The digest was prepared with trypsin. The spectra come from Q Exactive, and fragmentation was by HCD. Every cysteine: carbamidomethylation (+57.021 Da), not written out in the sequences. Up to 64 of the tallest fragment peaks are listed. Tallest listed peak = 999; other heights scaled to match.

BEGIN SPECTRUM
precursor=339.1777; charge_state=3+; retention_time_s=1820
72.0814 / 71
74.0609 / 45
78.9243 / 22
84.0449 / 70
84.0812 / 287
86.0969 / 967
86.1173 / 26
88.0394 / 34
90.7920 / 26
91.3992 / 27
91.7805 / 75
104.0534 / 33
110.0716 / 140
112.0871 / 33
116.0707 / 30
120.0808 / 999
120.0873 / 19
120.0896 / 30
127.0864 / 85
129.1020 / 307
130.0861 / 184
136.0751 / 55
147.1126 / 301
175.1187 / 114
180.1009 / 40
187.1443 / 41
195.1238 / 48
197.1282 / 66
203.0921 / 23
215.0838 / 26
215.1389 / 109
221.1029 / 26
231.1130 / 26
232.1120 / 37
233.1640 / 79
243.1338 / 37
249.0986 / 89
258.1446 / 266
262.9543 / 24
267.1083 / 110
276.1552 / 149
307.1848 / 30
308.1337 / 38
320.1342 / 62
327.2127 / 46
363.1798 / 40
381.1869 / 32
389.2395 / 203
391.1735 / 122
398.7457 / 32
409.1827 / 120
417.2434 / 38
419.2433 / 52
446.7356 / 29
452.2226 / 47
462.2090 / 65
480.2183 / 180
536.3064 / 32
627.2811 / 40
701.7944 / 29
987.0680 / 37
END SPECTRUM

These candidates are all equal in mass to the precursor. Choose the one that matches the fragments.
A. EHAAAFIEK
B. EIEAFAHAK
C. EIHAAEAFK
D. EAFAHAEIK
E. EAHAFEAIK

A, namely EHAAAFIEK. Tally of matched b and y ions: 9 for A, 3 for B, 3 for C, 5 for D and 3 for E.

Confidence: 0.99
Interpreted peaks:
- 74.0609: y1^2
- 84.0449: E-H2O immonium
- 84.0812: K-NH3 immonium
- 86.0969: L/I immonium
- 110.0716: H immonium
- 120.0808: F immonium
- 129.1020: y1-H2O
- 130.0861: y1-NH3
- 147.1126: y1
- 195.1238: y3^2
- 215.1389: int(IE-CO)
- 243.1338: int(IE)
- 249.0986: b2-H2O
- 258.1446: y2-H2O
- 267.1083: b2
- 276.1552: y2
- 320.1342: b3-H2O
- 381.1869: a4
- 389.2395: y3
- 391.1735: b4-H2O
- 409.1827: b4
- 452.2226: a5
- 462.2090: b5-H2O
- 480.2183: b5
- 536.3064: y4